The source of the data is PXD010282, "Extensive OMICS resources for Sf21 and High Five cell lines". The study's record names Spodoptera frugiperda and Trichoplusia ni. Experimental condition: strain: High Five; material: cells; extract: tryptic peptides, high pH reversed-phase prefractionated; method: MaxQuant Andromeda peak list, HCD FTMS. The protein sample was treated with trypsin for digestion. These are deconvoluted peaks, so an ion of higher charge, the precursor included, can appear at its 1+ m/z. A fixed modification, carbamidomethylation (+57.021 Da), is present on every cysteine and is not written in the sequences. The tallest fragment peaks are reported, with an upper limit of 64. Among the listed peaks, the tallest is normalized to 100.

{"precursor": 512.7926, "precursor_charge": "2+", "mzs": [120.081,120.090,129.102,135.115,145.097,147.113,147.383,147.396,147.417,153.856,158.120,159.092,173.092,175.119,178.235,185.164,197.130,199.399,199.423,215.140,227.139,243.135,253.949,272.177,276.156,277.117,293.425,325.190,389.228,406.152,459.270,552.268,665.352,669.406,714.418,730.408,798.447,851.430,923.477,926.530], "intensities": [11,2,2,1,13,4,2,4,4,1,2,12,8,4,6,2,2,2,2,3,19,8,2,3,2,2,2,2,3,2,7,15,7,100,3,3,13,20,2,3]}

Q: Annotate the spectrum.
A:
ion	m/z
y1	175.119
y4	459.270
y6	669.406
y7	798.447
b2	227.139
LE-CO internal	215.140
LE internal	243.135
PLN internal	325.190

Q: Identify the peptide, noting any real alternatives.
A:
1. [Acetyl]-ALEPLNVAR (highly likely)